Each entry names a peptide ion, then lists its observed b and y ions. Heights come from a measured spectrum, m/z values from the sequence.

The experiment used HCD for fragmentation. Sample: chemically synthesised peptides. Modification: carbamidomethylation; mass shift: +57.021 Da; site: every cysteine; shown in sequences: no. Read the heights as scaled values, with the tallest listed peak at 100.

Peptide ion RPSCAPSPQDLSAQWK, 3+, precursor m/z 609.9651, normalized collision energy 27
147.113: 7 [y1]; 251.116: 1 [b4²⁺]; 254.161: 4 [b2]; 286.634: 8 [b5²⁺]; 333.192: 11 [y2]; 335.160: 8 [b6²⁺]; 341.193: 1 [b3]; 366.706: 1 [y6²⁺];
378.677: 10 [b7²⁺]; 424.219: 1 [y7²⁺]; 427.203: 3 [b8²⁺]; 461.251: 4 [y3]; 488.248: 1 [y8²⁺]; 491.232: 5 [b9²⁺]; 501.224: 8 [b4]; 532.288: 10 [y4];
536.775: 100 [y9²⁺]; 548.746: 13 [b10²⁺]; 572.261: 56 [b5]; 580.291: 1 [y10²⁺]; 605.288: 6 [b11²⁺]; 619.320: 36 [y5]; 628.817: 5 [y11²⁺]; 648.804: 3 [b12²⁺];
664.336: 1 [y12²⁺]; 669.314: 2 [b6]; 684.322: 1 [b13²⁺]; 732.404: 18 [y6]; 748.352: 2 [b14²⁺]; 756.346: 99 [b7]; 847.431: 43 [y7]; 853.398: 2 [b8];
975.489: 10 [y8]; 981.457: 3 [b9]; 1072.542: 21 [y9]; 1096.484: 6 [b10]; 1159.574: 3 [y10]; 1209.568: 1 [b11]; 1256.627: 2 [y11]

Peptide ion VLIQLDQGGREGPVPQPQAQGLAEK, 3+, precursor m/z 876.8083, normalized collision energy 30
147.113: 13 [y1]; 213.160: 100 [b2]; 326.244: 20 [b3]; 454.302: 18 [b4]; 471.256: 20 [y9²⁺]; 583.812: 31 [y11²⁺]; 633.844: 19 [b12²⁺]; 716.394: 18 [y7];
909.977: 26 [y18²⁺]; 941.505: 92 [y9]; 1031.519: 35 [y20²⁺]; 1088.061: 32 [y21²⁺]; 1152.091: 20 [y22²⁺]; 1166.616: 71 [y11]; 1462.801: 26 [b14]

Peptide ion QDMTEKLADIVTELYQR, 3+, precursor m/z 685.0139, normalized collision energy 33
175.119: 9 [y1]; 244.093: 9 [b2]; 290.166: 1 [y4²⁺]; 303.178: 6 [y2]; 375.133: 3 [b3]; 405.211: 3 [y6²⁺]; 459.223: 1 [b8²⁺]; 466.241: 26 [y3];
476.181: 1 [b4]; 516.737: 6 [b9²⁺]; 573.279: 2 [b10²⁺]; 579.325: 36 [y4]; 605.224: 2 [b5]; 673.337: 2 [b12²⁺]; 708.367: 33 [y5]; 724.909: 2 [y12²⁺];
733.319: 2 [b6]; 809.415: 100 [y6]; 839.954: 1 [y14²⁺]; 846.403: 2 [b7]; 905.474: 3 [y15²⁺]; 908.484: 36 [y7]; 917.440: 2 [b8]; 962.988: 2 [y16²⁺];
1021.568: 6 [y8]; 1032.467: 10 [b9]; 1136.595: 8 [y9]; 1145.551: 4 [b10]; 1207.632: 7 [y10]; 1320.716: 3 [y11]

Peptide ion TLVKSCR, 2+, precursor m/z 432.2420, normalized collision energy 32
175.119: 45 [y1]; 215.139: 54 [b2]; 275.642: 7 [y4²⁺]; 325.176: 22 [y5²⁺]; 381.718: 7 [y6²⁺]; 422.182: 40 [y3]; 550.277: 86 [y4]; 649.345: 100 [y5]

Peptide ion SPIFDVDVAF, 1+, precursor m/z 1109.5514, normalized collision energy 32
166.086: 2 [y1]; 185.092: 38 [b2]; 237.123: 4 [y2]; 298.176: 83 [b3]; 336.192: 1 [y3]; 445.245: 36 [b4]; 560.271: 100 [b5]; 659.340: 30 [b6];
774.367: 62 [b7]; 873.435: 7 [b8]; 944.472: 2 [b9]

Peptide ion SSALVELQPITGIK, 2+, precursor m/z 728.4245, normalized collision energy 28
147.113: 14 [y1]; 175.071: 4 [b2]; 246.108: 54 [b3]; 317.218: 9 [y3]; 359.193: 69 [b4]; 418.266: 15 [y4]; 458.261: 33 [b5]; 531.350: 2 [y5];
587.304: 22 [b6]; 605.874: 3 [y11²⁺]; 628.403: 73 [y6]; 700.388: 14 [b7]; 756.461: 36 [y7]; 828.446: 7 [b8]; 869.545: 42 [y8]; 998.588: 100 [y9];
1097.656: 53 [y10]; 1210.741: 5 [y11]

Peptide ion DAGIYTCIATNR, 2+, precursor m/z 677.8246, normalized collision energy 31
175.119: 4 [y1]; 187.071: 14 [b2]; 244.093: 56 [b3]; 289.162: 4 [y2]; 357.177: 13 [b4]; 367.684: 2 [y6²⁺]; 390.210: 6 [y3]; 461.247: 16 [y4];
499.740: 2 [y8²⁺]; 520.240: 2 [b5]; 574.331: 9 [y5]; 734.361: 22 [y6]; 835.409: 45 [y7]; 998.472: 100 [y8]; 1111.556: 3 [y9]; 1168.578: 6 [y10]

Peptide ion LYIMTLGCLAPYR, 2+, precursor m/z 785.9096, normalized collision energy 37
175.119: 28 [y1]; 277.155: 100 [b2]; 338.182: 4 [y2]; 390.239: 15 [b3]; 435.235: 40 [y3]; 506.272: 24 [y4]; 619.356: 11 [y5]; 779.387: 14 [y6];
836.408: 79 [y7]; 949.492: 36 [y8]; 1050.540: 58 [y9]; 1181.581: 62 [y10]; 1294.665: 29 [y11]

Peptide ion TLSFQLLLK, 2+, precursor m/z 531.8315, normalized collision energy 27
147.113: 5 [y1]; 215.139: 38 [b2]; 260.197: 5 [y2]; 302.171: 4 [b3]; 307.715: 1 [y5²⁺]; 373.281: 4 [y3]; 381.250: 1 [y6²⁺]; 424.766: 1 [y7²⁺];
449.239: 1 [b4]; 481.308: 2 [y8²⁺]; 486.365: 4 [y4]; 577.298: 1 [b5]; 614.424: 6 [y5]; 690.382: 1 [b6]; 761.492: 11 [y6]; 803.466: 1 [b7];
848.524: 100 [y7]; 916.550: 1 [b8]; 961.608: 2 [y8]

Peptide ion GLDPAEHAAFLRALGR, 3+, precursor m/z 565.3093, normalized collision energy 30
171.113: 30 [b2]; 175.119: 2 [y1]; 232.140: 1 [y2]; 286.140: 22 [b3]; 286.685: 1 [y5²⁺]; 343.227: 1 [y6²⁺]; 383.193: 2 [b4]; 416.262: 1 [y4];
416.761: 1 [y7²⁺]; 452.280: 3 [y8²⁺]; 454.230: 2 [b5]; 487.798: 10 [y9²⁺]; 556.328: 31 [y10²⁺]; 583.272: 2 [b6]; 620.849: 19 [y11²⁺]; 656.368: 18 [y12²⁺];
675.352: 1 [b13²⁺]; 704.894: 100 [y13²⁺]; 720.331: 1 [b7]; 762.408: 35 [y14²⁺]

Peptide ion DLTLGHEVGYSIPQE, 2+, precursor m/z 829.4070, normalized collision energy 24
148.060: 1 [y1]; 229.118: 1 [b2]; 276.119: 2 [y2]; 330.166: 1 [b3]; 373.172: 100 [y3]; 486.256: 2 [y4]; 573.288: 1 [y5]; 586.783: 1 [b11²⁺];
637.330: 1 [b6]; 755.880: 1 [b14²⁺]; 766.373: 2 [b7]; 793.373: 1 [y7]; 865.441: 5 [b8]; 922.463: 2 [b9]; 1085.526: 6 [b10]; 1172.558: 5 [b11];
1285.642: 15 [b12]

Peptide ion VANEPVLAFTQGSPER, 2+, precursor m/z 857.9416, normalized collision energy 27
171.113: 6 [b2]; 175.119: 3 [y1]; 285.156: 23 [b3]; 304.162: 1 [y2]; 401.214: 15 [y3]; 414.198: 32 [b4]; 461.225: 1 [y8²⁺]; 488.246: 5 [y4];
511.251: 5 [b5]; 545.268: 13 [y5]; 553.285: 3 [y10²⁺]; 610.320: 7 [b6]; 651.346: 34 [y12²⁺]; 673.326: 9 [y6]; 715.867: 2 [y13²⁺]; 723.404: 8 [b7];
772.889: 2 [y14²⁺]; 774.374: 20 [y7]; 794.441: 7 [b8]; 808.407: 1 [y15²⁺]; 921.442: 38 [y8]; 941.509: 2 [b9]; 992.480: 46 [y9]; 1042.557: 1 [b10];
1105.564: 31 [y10]; 1170.615: 1 [b11]; 1204.632: 9 [y11]; 1227.637: 1 [b12]; 1301.685: 100 [y12]; 1314.669: 1 [b13]; 1430.727: 5 [y13]; 1544.770: 2 [y14]

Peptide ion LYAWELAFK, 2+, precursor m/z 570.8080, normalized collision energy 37
147.113: 43 [y1]; 277.155: 100 [b2]; 294.181: 94 [y2]; 348.192: 12 [b3]; 365.218: 94 [y3]; 397.216: 2 [y6²⁺]; 478.302: 78 [y4]; 514.266: 2 [y8²⁺];
607.345: 52 [y5]; 663.314: 6 [b5]; 776.398: 2 [b6]; 793.424: 47 [y6]; 847.435: 1 [b7]; 864.461: 86 [y7]; 1027.525: 19 [y8]